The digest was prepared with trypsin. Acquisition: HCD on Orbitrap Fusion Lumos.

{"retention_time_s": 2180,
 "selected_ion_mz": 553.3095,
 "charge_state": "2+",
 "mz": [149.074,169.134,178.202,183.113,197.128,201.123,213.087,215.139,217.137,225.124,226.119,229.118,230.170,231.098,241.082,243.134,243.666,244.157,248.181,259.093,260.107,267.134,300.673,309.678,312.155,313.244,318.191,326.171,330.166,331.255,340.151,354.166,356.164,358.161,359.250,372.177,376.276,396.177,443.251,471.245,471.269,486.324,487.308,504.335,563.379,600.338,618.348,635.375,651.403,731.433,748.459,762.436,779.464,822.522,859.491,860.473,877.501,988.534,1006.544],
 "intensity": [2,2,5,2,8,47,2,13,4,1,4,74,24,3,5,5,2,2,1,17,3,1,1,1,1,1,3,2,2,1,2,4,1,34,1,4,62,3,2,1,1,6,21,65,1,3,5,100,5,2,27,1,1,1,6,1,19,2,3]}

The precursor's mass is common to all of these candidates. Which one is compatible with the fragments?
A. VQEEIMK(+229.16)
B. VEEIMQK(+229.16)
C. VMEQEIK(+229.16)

VEEIMQK(+229.16), choice B.

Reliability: very high, 99%
Fragment annotation: 201.123 -> a2 | 215.139 -> internal EI-CO | 225.124 -> internal EI-H2O | 229.118 -> b2 | 230.170 -> tag ion | 231.098 -> internal EE-CO | 241.082 -> internal EE-H2O | 243.134 -> internal EI | 259.093 -> internal EE | 260.107 -> internal MQ | 330.166 -> a3 | 340.151 -> b3-H2O | 354.166 -> internal EEI-H2O | 358.161 -> b3 | 359.250 -> y1-NH3 | 372.177 -> internal EEI | 376.276 -> y1 | 443.251 -> a4 | 471.245 -> b4 | 486.324 -> y2-H2O | 487.308 -> y2-NH3 | 504.335 -> y2 | 618.348 -> y3-NH3 | 635.375 -> y3 | 731.433 -> y4-NH3 | 748.459 -> y4 | 859.491 -> y5-H2O | 860.473 -> y5-NH3 | 877.501 -> y5 | 988.534 -> y6-H2O | 1006.544 -> y6